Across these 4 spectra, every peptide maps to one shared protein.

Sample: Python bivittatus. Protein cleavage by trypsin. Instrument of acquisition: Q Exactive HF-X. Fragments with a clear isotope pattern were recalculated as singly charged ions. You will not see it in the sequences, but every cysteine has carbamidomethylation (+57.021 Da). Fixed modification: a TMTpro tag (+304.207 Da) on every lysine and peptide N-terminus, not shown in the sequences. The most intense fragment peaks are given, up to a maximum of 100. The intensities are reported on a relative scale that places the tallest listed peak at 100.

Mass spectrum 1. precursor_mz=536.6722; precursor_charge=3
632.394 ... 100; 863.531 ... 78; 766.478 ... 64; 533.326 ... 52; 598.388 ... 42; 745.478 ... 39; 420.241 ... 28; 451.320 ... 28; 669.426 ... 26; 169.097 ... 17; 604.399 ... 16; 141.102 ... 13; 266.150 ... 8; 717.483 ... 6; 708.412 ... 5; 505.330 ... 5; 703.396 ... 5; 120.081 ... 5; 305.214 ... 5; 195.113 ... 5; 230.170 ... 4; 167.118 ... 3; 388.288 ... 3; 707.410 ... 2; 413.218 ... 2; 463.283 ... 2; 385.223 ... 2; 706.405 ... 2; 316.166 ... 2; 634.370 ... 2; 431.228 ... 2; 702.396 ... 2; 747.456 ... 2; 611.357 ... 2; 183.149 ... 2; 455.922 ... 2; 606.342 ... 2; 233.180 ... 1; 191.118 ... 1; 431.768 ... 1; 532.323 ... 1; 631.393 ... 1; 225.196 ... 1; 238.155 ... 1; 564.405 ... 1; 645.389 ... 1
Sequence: DLVIPPAFK
How sure: 99%
Labelled peaks: Imm-F at 120.081, int PA-CO at 141.102, int PP-CO at 167.118, int PA at 169.097, int PP at 195.113, int PPA at 266.150, intact tag at 305.214, int PAF at 316.166, int PPAF at 413.218, b1 at 420.241, y1 at 451.320, a2 at 505.330, b2 at 533.326, y2 at 598.388, a3 at 604.399, b3 at 632.394, y3 at 669.426, a4 at 717.483, b4 at 745.478, y4 at 766.478, y5 at 863.531

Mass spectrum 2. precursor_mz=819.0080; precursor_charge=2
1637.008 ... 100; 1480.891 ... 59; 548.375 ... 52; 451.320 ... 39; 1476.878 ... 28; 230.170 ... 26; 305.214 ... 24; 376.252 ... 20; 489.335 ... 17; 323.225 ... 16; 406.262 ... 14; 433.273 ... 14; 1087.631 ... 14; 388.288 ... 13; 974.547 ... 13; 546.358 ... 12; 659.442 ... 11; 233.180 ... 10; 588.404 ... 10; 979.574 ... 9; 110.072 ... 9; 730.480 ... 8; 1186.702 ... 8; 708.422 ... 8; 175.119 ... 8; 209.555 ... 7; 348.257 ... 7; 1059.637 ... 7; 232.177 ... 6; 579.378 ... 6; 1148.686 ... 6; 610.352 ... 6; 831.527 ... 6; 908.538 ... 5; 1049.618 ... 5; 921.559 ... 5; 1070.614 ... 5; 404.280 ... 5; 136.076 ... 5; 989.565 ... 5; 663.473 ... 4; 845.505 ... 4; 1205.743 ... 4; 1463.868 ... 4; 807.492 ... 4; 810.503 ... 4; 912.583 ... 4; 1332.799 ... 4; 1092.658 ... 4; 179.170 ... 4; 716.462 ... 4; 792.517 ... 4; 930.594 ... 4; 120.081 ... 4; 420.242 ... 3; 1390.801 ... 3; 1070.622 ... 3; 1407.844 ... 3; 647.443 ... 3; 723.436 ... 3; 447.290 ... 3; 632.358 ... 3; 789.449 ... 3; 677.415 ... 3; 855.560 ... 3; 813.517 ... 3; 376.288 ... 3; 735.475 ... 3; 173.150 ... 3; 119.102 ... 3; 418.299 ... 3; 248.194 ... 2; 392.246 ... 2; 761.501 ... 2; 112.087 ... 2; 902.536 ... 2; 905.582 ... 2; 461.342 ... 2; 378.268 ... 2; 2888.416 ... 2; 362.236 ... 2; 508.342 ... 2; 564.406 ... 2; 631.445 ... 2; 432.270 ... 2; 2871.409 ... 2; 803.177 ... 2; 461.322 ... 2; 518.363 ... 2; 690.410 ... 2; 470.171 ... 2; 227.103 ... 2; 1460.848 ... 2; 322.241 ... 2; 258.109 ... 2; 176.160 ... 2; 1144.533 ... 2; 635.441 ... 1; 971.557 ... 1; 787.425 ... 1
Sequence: AIVQEEIVK
How sure: 99%
Labelled peaks: intact tag at 305.214, a1 at 348.257, b1 at 376.252, y1 at 451.320, a2 at 461.342, b2 at 489.335, b3 at 588.404, y3 at 663.473, b4 at 716.462, y4 at 792.517, precursor-NH3++ at 810.503, b5 at 845.505, y5 at 921.559, b6 at 974.547, y6 at 1049.618, a7 at 1059.637, b7-NH3 at 1070.614, b7 at 1087.631, y7 at 1148.686, b8 at 1186.702, precursor at 1637.008

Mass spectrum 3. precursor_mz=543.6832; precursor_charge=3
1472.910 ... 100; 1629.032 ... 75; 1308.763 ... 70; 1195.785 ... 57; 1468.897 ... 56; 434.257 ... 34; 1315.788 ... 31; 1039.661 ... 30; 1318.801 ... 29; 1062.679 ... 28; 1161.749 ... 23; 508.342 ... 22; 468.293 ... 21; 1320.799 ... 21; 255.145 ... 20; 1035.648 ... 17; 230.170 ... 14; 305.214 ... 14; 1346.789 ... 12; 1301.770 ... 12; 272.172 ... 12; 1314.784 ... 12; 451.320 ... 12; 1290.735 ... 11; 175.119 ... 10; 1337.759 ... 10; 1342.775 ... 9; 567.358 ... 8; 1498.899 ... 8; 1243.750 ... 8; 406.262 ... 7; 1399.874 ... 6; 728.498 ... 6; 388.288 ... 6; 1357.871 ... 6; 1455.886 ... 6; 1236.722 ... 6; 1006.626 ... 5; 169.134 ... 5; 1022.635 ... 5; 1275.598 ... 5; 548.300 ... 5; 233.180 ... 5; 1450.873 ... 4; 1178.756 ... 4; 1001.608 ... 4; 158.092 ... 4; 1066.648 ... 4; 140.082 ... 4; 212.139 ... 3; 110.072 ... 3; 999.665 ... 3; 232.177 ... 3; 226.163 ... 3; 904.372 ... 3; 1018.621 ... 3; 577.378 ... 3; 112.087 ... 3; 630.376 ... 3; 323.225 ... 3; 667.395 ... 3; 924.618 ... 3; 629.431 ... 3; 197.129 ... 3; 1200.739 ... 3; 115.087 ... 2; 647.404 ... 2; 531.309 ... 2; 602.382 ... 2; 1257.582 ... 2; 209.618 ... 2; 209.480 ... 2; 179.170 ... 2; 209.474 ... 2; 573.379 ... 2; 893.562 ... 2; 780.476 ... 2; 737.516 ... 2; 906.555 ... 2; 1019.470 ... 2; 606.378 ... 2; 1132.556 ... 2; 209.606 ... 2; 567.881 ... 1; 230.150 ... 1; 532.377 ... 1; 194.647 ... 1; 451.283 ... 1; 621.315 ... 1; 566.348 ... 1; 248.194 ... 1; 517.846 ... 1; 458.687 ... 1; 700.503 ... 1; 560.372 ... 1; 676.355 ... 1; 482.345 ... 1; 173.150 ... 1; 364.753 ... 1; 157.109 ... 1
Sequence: EPVKVPVPR
How sure: 99%
Labelled peaks: Imm-R-NH3 at 112.087, y1-H2O at 157.109, y1-NH3 at 158.092, y1 at 175.119, y2-NH3 at 255.145, y2 at 272.172, intact tag at 305.214, a1 at 406.262, b1 at 434.257, y4 at 468.293, b2 at 531.309, y5 at 567.358, a3 at 602.382, int PVK at 629.431, b3 at 630.376, int PVKV at 728.498, int PVKVPV at 924.618, y6 at 999.665, b4 at 1062.679, b5 at 1161.749, y8-NH3 at 1178.756, y8 at 1195.785, b7 at 1357.871, precursor at 1629.032

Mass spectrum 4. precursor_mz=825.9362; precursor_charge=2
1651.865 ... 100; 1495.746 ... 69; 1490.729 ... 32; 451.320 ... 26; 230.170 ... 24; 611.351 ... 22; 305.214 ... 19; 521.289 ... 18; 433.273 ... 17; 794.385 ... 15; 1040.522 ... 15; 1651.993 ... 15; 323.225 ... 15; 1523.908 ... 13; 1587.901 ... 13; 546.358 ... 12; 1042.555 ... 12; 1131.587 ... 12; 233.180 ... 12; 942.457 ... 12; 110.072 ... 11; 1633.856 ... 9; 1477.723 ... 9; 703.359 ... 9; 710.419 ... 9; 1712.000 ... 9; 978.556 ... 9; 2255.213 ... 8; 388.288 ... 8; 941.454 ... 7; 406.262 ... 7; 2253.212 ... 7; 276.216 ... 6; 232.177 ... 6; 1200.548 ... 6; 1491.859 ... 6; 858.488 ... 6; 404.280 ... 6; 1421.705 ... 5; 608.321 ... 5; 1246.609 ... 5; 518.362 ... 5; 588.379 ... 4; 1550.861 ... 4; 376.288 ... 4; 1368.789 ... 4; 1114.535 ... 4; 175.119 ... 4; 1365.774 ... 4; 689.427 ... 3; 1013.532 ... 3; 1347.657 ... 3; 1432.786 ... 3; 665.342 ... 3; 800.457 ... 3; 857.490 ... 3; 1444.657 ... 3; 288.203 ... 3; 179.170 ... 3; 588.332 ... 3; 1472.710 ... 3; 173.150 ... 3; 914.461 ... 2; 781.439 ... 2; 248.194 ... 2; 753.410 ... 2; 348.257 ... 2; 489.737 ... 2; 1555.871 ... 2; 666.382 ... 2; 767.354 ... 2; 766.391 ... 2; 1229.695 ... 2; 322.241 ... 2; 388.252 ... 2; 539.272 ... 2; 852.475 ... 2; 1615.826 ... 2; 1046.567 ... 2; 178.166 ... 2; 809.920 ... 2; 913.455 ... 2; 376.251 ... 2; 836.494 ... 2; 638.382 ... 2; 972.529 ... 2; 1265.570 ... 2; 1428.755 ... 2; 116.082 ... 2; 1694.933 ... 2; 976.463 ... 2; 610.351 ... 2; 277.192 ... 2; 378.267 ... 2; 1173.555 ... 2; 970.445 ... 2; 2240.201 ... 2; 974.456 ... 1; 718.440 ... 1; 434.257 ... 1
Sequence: TDSGEFVCK
How sure: 99%
Labelled peaks: intact tag at 305.214, a1 at 378.267, b1 at 406.262, y1 at 451.320, b2 at 521.289, b3 at 608.321, y2 at 611.351, b4 at 665.342, y3 at 710.419, a5 at 766.391, b5 at 794.385, y4 at 857.490, a6 at 913.455, b6 at 941.454, b7 at 1040.522, b8 at 1200.548

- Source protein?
  Titin (TTN, A0A9F5I8Y1).